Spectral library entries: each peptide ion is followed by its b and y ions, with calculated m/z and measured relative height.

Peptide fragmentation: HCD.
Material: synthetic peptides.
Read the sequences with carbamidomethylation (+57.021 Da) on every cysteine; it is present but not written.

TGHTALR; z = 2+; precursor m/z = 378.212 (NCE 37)
159.076[0.03] b2
175.119[0.56] y1
288.203[0.09] y2
296.135[0.11] b3
299.177[0.14] y5^2
359.240[0.29] y3
460.288[1.00] y4
597.347[0.11] y5
654.368[0.03] y6

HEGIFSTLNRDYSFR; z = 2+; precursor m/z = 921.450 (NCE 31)
175.119[0.25] y1
572.283[0.75] y4
788.399[1.00] y13^2
1270.617[0.50] b11

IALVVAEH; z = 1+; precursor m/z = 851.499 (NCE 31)
156.077[1.00] y1
185.128[0.24] b2
285.119[0.34] y2
298.213[0.82] b3
356.156[0.86] y3
397.281[0.75] b4
455.225[0.59] y4
496.349[0.21] b5
554.293[0.19] y5
567.386[0.19] b6
667.377[0.09] y6
696.429[0.14] b7

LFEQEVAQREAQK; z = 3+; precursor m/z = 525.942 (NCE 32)
147.113[0.10] y1
261.160[0.20] b2
275.171[0.04] y2
346.208[0.05] y3
390.202[0.02] b3
415.728[0.09] y7^2
465.262[0.09] y8^2
475.251[0.02] y4
529.783[0.13] y9^2
593.812[0.31] y10^2
631.352[0.05] y5
658.334[1.00] y11^2
731.868[0.71] y12^2
759.411[0.06] y6
830.448[0.23] y7
929.516[0.13] y8
1058.559[0.13] y9
1186.617[0.02] y10

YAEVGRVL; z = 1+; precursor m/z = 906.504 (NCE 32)
231.170[0.04] y2
235.108[0.38] b2
364.150[0.80] b3
444.293[0.08] y4
463.219[0.16] b4
520.240[0.06] b5
543.361[0.83] y5
672.404[0.07] y6
676.341[1.00] b6
775.410[0.24] b7